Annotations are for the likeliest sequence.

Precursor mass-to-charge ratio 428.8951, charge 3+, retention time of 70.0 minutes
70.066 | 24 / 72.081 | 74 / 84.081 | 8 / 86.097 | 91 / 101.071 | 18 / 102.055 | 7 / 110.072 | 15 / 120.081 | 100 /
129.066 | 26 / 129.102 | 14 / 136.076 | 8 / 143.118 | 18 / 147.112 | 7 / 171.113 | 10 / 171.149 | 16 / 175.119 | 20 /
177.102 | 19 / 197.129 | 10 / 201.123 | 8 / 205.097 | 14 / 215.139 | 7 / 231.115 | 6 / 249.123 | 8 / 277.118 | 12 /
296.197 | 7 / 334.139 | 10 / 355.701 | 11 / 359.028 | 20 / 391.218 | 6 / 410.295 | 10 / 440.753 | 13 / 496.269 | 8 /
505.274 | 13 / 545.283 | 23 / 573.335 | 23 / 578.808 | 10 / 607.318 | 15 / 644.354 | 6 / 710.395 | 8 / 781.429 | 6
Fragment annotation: y1 (175.119), y5 (573.335), y6 (710.395), y6++ (355.701), y7 (781.429), y7++ (391.218), y8++ (440.753), y9++ (505.274), y10++ (578.808), y11++ (607.318), b2 (129.066), y9-H2O++ (496.269), a2 (101.071), internal VA-CO (143.118), internal VA (171.113), internal GF-CO (177.102), internal GF (205.097), internal FE-CO (249.123), internal FE (277.118), internal GFE (334.139), immonium V (72.081), immonium L/I (86.097), immonium E (102.055), immonium H (110.072), immonium F (120.081)
First choice: AGFEVAHGLLDR
Certainty: 99%
Not ruled out: none found
Formula: C57H89N17O17 | Theoretical neutral mass: 1283.6622 Da | Precursor mass error: +1.0 ppm | Explained intensity: 76% | Backbone bonds with an ion: 8 of 11 | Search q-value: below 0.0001 | Protein match: Phenylalanine--tRNA ligase beta subunit (CNAG_02763, J9VMY0)

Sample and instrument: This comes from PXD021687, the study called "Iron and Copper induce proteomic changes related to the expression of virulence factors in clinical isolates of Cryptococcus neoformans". Sample: Cryptococcus neoformans VNI. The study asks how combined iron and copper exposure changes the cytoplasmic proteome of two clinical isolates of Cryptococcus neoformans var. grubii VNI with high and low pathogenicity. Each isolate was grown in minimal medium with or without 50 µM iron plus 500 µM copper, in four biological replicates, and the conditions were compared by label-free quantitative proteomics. Recorded for this sample: strain: clinical isolate 2807 (VNI); material: cytoplasmic protein extract of yeast cells; medium: minimal medium. Digestion of the proteins employed trypsin. The measurements were made on Q Exactive HF.